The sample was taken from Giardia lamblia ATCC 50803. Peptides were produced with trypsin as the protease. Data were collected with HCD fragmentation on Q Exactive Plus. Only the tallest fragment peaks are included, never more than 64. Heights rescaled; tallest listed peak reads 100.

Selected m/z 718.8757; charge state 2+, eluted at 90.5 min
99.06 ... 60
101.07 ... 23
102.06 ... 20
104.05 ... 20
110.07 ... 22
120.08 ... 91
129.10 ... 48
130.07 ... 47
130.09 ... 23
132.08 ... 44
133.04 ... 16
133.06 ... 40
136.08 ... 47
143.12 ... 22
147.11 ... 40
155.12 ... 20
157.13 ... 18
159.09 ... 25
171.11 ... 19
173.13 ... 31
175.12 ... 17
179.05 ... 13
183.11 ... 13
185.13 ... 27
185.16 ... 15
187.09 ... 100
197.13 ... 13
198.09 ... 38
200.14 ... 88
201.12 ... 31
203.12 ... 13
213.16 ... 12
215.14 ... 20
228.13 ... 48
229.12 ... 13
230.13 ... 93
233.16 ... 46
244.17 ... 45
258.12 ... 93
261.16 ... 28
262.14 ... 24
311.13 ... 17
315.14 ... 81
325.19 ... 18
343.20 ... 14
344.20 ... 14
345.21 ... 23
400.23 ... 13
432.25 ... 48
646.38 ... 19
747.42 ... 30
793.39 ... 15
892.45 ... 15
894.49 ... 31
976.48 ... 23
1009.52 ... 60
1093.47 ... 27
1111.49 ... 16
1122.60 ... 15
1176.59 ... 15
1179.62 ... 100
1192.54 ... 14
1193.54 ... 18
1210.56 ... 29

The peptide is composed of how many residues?
Peptide length = 13 residues.

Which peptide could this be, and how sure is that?
AWGLDFTTISTPK
Confidence: 99%

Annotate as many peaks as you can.
immonium F: 120.08
y1-H2O: 129.10
y1-NH3: 130.09
y1: 147.11
immonium W: 159.09
a2: 230.13
y2: 244.17
b2: 258.12
b3: 315.14
y3: 345.21
y4: 432.25
y6: 646.38
y7: 747.42
y8: 894.49
y9: 1009.52
y10: 1122.60
y11: 1179.62

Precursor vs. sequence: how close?
Computed m/z 718.8746, giving +1.5 ppm error.